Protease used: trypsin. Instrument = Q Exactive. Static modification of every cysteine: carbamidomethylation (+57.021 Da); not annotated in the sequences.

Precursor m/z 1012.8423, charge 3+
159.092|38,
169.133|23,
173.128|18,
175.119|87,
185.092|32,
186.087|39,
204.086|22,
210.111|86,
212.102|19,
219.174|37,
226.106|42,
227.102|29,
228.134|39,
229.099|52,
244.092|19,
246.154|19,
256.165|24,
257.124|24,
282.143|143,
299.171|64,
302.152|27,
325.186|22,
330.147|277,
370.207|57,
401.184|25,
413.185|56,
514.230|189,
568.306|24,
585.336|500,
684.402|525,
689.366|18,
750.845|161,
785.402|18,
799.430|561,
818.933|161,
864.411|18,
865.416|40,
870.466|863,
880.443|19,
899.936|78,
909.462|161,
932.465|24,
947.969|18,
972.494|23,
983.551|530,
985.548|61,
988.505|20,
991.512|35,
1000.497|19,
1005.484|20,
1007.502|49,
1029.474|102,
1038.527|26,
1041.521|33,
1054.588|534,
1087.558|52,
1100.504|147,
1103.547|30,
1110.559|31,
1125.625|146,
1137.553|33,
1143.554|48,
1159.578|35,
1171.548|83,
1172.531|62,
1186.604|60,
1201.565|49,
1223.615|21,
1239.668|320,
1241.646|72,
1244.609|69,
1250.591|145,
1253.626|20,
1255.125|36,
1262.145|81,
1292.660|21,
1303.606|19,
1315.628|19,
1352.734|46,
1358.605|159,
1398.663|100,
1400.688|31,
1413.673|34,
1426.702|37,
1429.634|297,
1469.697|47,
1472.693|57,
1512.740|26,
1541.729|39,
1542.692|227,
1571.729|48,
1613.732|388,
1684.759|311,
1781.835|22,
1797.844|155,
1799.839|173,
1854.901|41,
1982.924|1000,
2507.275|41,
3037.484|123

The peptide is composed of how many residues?
Number of residues: 29.

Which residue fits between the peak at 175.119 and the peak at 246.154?
The distance between the peaks is 71.035, which fits the residue mass of alanine (A), 71.037.

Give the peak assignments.
175.119 y1 +R, 246.154 y2 +A, 585.336 y5 +PEL, 684.402 y6 +V, 799.430 y7 +D, 870.466 y8 +A, 983.551 y9 +L, 1054.588 y10 +A, 1125.625 y11 +A, 1239.668 y12 +N, 1262.145 y24++, 1426.702 y27++ +PMT, 185.092 b2 +[Acetyl]-AA, 282.143 b3 +P, 413.185 b4 +M, 514.230 b5 +T, 909.462 b9, 1250.591 b12 +PED, 1542.692 b14 +YE, 1613.732 b15 +A, 1684.759 b16 +A, 1797.844 b17 +L, 1982.924 b19 +NA, 568.306 y5-NH3, 1253.626 y24-NH3++, 988.505 b10-H2O, 186.087 NA internal, 227.102 PE internal, 228.134 LN internal, 229.099 PM internal, 256.165 AAL internal, 257.124 NAA internal, 299.171 ALN internal, 330.147 PMT internal, 370.207 AALN internal, 401.184 APMT internal

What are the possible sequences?
  [Acetyl]-AAPMTPAARPEDYEAALNAALADVPELAR - 99%

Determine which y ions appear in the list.
y1, y2, y5, y6, y7, y8, y9, y10, y11, y12, y24 and y27.